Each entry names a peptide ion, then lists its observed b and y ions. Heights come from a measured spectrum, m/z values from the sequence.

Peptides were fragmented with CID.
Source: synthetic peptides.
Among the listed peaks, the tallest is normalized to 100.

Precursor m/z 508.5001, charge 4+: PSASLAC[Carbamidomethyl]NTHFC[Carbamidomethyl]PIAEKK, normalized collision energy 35
147.113	4	y1
159.101	2	y4^3+
185.092	10	b2
229.146	4	y6^3+
238.147	6	y4^2+
256.129	6	b3
275.208	12	y2
282.490	3	y7^3+
331.513	5	y8^3+
343.161	26	b4
343.216	26	y6^2+
377.199	3	y9^3+
404.250	23	y3
410.882	11	y10^3+
423.231	8	y7^2+
456.245	32	b5
475.287	67	y4
496.765	43	y8^2+
502.239	76	y12^3+
520.235	5	b10^2+
525.918	16	y13^3+
527.282	10	b6
563.613	10	y14^3+
565.295	18	y9^2+
588.372	80	y5
592.624	33	y15^3+
593.769	17	b11^2+
616.303	57	y16^3+
628.963	22	b17^3+
645.313	21	y17^3+
672.840	21	y11^2+
673.784	74	b12^2+
685.424	15	y6
687.313	100	b7
722.311	5	b13^2+
752.855	46	y12^2+
778.853	12	b14^2+
788.374	31	y13^2+
801.356	2	b8
814.371	5	b15^2+
844.916	6	y14^2+
878.893	10	b16^2+
888.432	8	y15^2+
902.404	2	b9
967.467	1	y17^2+
992.523	1	y8
1039.463	1	b10
1230.630	1	y10
1346.562	1	b12

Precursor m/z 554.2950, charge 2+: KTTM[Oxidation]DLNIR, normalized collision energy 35
175.119	4	y1
230.150	7	b2
258.169	1	y4^2+
288.203	6	y2
297.134	1	b5^2+
331.198	2	b3
353.676	1	b6^2+
389.200	5	y6^2+
402.246	12	y3
439.724	7	y7^2+
467.239	1	b8^2+
478.233	3	b4
490.247	11	y8^2+
515.330	69	y4
593.260	37	b5
630.357	20	y5
706.344	6	b6
777.392	13	y6
820.387	5	b7
878.440	59	y7
933.471	11	b8
979.488	100	y8

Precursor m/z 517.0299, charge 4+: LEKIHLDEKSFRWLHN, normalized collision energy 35
186.118	1	b3^2+
192.106	1	y3^2+
242.466	1	y5^3+
243.134	27	b2
270.120	3	y2
285.145	1	y4^2+
291.489	1	y6^3+
311.190	2	b5^2+
320.500	1	y7^3+
326.847	1	b8^3+
363.196	1	y5^2+
363.198	1	y8^3+
367.732	3	b6^2+
371.229	3	b3
383.204	1	y3
398.556	1	b10^3+
406.212	11	y9^3+
425.245	8	b7^2+
436.730	1	y6^2+
444.555	3	y10^3+
480.246	6	y7^2+
482.249	19	y11^3+
484.313	26	b4
489.766	6	b8^2+
527.936	12	y12^3+
544.293	5	y8^2+
553.814	2	b9^2+
565.630	22	y13^3+
569.283	1	y4
599.333	9	b14^3+
608.329	64	y14^3+
608.815	100	y9^2+
621.372	8	b5
645.020	57	b15^3+
651.343	67	y15^3+
666.328	21	y10^2+
670.864	1	b11^2+
722.870	15	y11^2+
725.384	6	y5
734.456	2	b6
748.915	1	b12^2+
791.400	18	y12^2+
841.954	2	b13^2+
847.942	7	y13^2+
849.483	9	b7
872.453	1	y6
898.496	4	b14^2+
911.989	1	y14^2+
959.485	1	y7
978.525	1	b8
1087.580	1	y8
1106.620	1	b9
1216.622	1	y9
1444.733	1	y11

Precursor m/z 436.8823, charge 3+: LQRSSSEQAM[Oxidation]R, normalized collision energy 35
175.119	13	y1
197.099	4	y3^2+
242.150	17	b2
243.145	4	b4^2+
261.129	17	y4^2+
286.661	9	b5^2+
322.154	26	y2
325.650	5	y5^2+
330.177	10	b6^2+
369.166	13	y6^2+
393.191	79	y3
394.698	69	b7^2+
398.251	20	b3
412.682	18	y7^2+
458.728	45	b8^2+
485.283	11	b4
494.246	27	b9^2+
521.250	100	y4
534.249	83	y9^2+
567.764	7	b10^2+
572.315	14	b5
598.278	55	y10^2+
650.293	17	y5
659.347	18	b6
737.325	4	y6
788.390	18	b7
916.448	1	b8

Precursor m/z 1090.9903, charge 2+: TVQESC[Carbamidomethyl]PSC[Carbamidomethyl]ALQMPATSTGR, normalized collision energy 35
329.182	1	b3
333.188	1	y3
420.220	4	y4
458.225	2	b4
521.268	5	y5
545.257	1	b5
592.305	3	y6
689.358	100	y7
690.324	20	y13^2+
705.287	5	b6
738.850	2	y14^2+
802.340	3	b7
818.866	4	y15^2+
820.398	50	y8
862.382	3	y16^2+
889.372	3	b8
948.457	20	y9
990.932	25	y18^2+
1040.466	1	y19^2+
1049.403	5	b9
1061.541	17	y10
1120.440	4	b10
1132.578	10	y11
1233.524	13	b11
1292.609	6	y12
1361.582	18	b12
1379.641	2	y13
1476.693	50	y14
1492.623	49	b13
1589.676	1	b14
1636.724	8	y15
1660.713	4	b15
1723.756	5	y16
1761.760	4	b16
1848.792	2	b17
1852.799	2	y17
1949.840	1	b18

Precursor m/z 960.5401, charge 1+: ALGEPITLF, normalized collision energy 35
279.170	1	y2
371.193	3	b4
380.218	2	y3
468.245	4	b5
493.302	1	y4
581.329	22	b6
590.355	60	y5
682.377	33	b7
719.397	2	y6
776.419	6	y7
795.461	100	b8
889.503	1	y8

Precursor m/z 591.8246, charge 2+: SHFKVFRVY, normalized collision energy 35
182.081	2	y1
225.098	65	b2
281.150	2	y2
300.169	1	b5^2+
342.197	1	y5^2+
372.167	58	b3
406.245	1	y6^2+
437.251	14	y3
451.753	38	b7^2+
479.779	7	y7^2+
500.262	22	b4
501.288	66	b8^2+
548.309	22	y8^2+
584.319	43	y4
599.330	4	b5
683.388	66	y5
746.398	7	b6
811.482	71	y6
902.500	3	b7
958.551	100	y7
1001.568	4	b8
1095.610	1	y8